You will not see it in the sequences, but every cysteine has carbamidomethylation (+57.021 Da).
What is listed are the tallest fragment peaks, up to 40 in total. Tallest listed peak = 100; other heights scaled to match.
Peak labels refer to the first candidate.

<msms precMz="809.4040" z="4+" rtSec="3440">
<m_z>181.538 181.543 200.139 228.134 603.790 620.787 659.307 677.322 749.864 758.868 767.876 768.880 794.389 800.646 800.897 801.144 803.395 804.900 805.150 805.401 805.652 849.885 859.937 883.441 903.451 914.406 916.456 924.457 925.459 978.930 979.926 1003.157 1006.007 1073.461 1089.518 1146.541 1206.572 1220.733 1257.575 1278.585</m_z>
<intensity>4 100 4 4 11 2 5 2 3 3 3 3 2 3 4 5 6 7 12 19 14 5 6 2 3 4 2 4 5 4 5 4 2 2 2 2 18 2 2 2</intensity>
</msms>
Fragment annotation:
ion	m/z
a2	200.139
b2	228.134
y10^2	603.790
y11-NH3^2	659.307
b13-H2O^2	749.864
b13^2	758.868
y13^2	767.876
y14-H2O^2	794.389
y14^2	803.395
prec-H2O^4	804.900
prec-NH3^4	805.150
prec-NH3^4 iso1	805.401
prec-NH3^4 iso2	805.652
y15^2	859.937
y26^3	1003.157
b18-H2O^2	1006.007
y10	1206.572
b11-NH3	1257.575
Ranked matches:
1. QVM[Oxidation]EEKLNATNIELATVQPGQNFHMFTK | low, 60%

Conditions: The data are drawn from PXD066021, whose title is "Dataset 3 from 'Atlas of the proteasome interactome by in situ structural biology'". The sample originates from Homo sapiens. Conditions of this sample: strain: HCT116; material: cells; genotype: RPN11 biotin-TEV tagged knock-in; treatment: in situ SDA UV crosslinking. Cleavage enzyme: trypsin. Acquired on Orbitrap Eclipse.